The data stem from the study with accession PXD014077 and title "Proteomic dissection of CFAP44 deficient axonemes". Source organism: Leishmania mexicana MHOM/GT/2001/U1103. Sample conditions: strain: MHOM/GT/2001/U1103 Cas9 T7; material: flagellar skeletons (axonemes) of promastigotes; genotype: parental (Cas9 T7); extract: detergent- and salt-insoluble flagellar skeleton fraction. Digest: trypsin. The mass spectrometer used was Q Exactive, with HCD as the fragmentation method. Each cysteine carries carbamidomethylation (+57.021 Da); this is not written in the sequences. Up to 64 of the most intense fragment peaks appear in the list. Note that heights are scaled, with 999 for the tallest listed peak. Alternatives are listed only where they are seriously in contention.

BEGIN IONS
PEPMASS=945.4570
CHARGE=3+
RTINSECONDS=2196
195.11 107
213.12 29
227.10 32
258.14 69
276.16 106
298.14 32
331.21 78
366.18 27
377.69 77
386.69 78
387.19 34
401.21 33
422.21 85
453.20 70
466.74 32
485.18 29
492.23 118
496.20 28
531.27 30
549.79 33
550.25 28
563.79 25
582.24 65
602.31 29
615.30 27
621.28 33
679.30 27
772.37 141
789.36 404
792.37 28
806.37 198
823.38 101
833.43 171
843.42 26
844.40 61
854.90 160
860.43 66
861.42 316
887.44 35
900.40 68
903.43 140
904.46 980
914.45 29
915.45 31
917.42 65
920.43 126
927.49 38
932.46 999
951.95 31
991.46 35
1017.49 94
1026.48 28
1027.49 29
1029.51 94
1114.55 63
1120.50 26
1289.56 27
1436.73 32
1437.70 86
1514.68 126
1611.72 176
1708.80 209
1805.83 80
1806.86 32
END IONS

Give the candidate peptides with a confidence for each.
RAMATATSAAPPPPPEEELQPAESEEK
P(correct): 99%
Also possible: n/a

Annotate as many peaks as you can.
* 276.16 = y2
* 492.23 = y4
* 621.28 = y5
* 789.36 = y7
* 917.42 = y8
* 1514.68 = y13
* 806.37 = y14^2
* 1708.80 = y15
* 854.90 = y15^2
* 1805.83 = y16
* 903.43 = y16^2
* 951.95 = y17^2
* 531.27 = b5
* 602.31 = b6
* 861.42 = b9
* 932.46 = b10
* 466.74 = b10^2
* 1029.51 = b11
* 563.79 = b12^2
* 258.14 = y2-H2O
* 387.19 = y3-H2O
* 900.40 = y8-NH3
* 772.37 = b8-H2O
* 386.69 = b8-H2O^2
* 843.42 = b9-H2O
* 844.40 = b9-NH3
* 422.21 = b9-H2O^2
* 914.45 = b10-H2O
* 833.43 = a9
* 904.46 = a10
* 195.11 = int(PP)
* 227.10 = int(PE)
* 298.14 = int(PAE)
* 453.20 = int(PPEE)
* 550.25 = int(PPPEE)
* 582.24 = int(PPEEE)
* 679.30 = int(PPPEEE)
* 915.45 = b10-H2O+i

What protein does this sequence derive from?
Thioredoxin domain-containing protein (LMXM_36_3090, E9AT87), residues 246 to 272.

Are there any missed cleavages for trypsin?
Missed after R1; count 1.

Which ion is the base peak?
The annotation at m/z 932.46 is b10, which stands for the first 10 residues (RAMATATSAA), charge 1+.